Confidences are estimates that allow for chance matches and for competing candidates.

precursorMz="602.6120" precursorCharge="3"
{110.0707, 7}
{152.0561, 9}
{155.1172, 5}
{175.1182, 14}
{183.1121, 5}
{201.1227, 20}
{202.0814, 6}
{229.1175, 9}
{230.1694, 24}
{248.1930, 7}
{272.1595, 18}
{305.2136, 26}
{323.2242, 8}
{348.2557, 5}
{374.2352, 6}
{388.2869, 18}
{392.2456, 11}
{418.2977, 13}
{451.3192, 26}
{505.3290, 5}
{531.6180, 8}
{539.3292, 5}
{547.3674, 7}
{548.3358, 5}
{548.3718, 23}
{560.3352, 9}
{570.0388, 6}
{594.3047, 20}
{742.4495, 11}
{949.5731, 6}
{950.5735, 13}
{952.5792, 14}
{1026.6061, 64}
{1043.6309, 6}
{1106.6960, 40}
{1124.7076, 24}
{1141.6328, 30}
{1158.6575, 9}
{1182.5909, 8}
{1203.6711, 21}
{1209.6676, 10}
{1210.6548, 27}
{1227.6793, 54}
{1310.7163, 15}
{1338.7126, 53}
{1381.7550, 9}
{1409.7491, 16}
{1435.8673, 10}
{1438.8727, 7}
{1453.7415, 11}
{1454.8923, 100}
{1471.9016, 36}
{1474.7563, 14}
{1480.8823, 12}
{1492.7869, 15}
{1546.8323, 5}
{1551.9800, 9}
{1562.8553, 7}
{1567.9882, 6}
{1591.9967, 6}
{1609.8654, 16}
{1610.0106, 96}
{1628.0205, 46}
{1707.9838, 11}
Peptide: (+304.21)-SSDK(+304.21)DS(+79.97)QAT(+79.97)V
Match confidence: 99%
Alternatives: none in contention
PTMs: a TMTpro tag on the N-terminus, a TMTpro tag on K4, phosphorylation on S6 and phosphorylation on T9; Molecular formula: C56[13C]14H120N14[15N]4O32P2; Monoisotopic mass: 1804.8142 Da; Mass error: -0.0 ppm; Intensity explained: 25%; Cleavages seen: 4 of 9; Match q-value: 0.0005; Organism: Mus musculus; Residues whose order the peaks leave open: S2-D3, S6-V10
Peaks accounted for:
{110.0707, 7} ?
{152.0561, 9} ?
{155.1172, 5} ?
{175.1182, 14} ?
{183.1121, 5} ?
{201.1227, 20} y2-H3PO4
{202.0814, 6} ?
{229.1175, 9} ?
{230.1694, 24} ?
{248.1930, 7} ?
{272.1595, 18} y3-H3PO4
{305.2136, 26} intact tag
{323.2242, 8} ?
{348.2557, 5} ?
{374.2352, 6} ?
{388.2869, 18} ?
{392.2456, 11} b1
{418.2977, 13} ?
{451.3192, 26} ?
{505.3290, 5} ?
{531.6180, 8} ?
{539.3292, 5} ?
{547.3674, 7} ?
{548.3358, 5} ?
{548.3718, 23} ?
{560.3352, 9} ?
{570.0388, 6} ?
{594.3047, 20} b3
{742.4495, 11} ?
{949.5731, 6} ?
{950.5735, 13} ?
{952.5792, 14} ?
{1026.6061, 64} b4
{1043.6309, 6} ?
{1106.6960, 40} ?
{1124.7076, 24} ?
{1141.6328, 30} b5
{1158.6575, 9} ?
{1182.5909, 8} ?
{1203.6711, 21} ?
{1209.6676, 10} ?
{1210.6548, 27} b6-H3PO4
{1227.6793, 54} ?
{1310.7163, 15} ?
{1338.7126, 53} b7-H3PO4
{1381.7550, 9} ?
{1409.7491, 16} b8-H3PO4
{1435.8673, 10} ?
{1438.8727, 7} ?
{1453.7415, 11} ?
{1454.8923, 100} ?
{1471.9016, 36} ?
{1474.7563, 14} ?
{1480.8823, 12} ?
{1492.7869, 15} ?
{1546.8323, 5} ?
{1551.9800, 9} ?
{1562.8553, 7} ?
{1567.9882, 6} ?
{1591.9967, 6} ?
{1609.8654, 16} ?
{1610.0106, 96} ?
{1628.0205, 46} ?
{1707.9838, 11} ?

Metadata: The sample was taken from Mus musculus. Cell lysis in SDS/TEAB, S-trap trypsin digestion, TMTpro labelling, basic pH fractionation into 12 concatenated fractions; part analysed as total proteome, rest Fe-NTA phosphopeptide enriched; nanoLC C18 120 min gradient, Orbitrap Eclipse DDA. Conditions of this sample: material: chondrocytes; extract: phosphopeptide enriched (Fe-NTA); fraction: 12. Enzymatic digestion was performed using trypsin.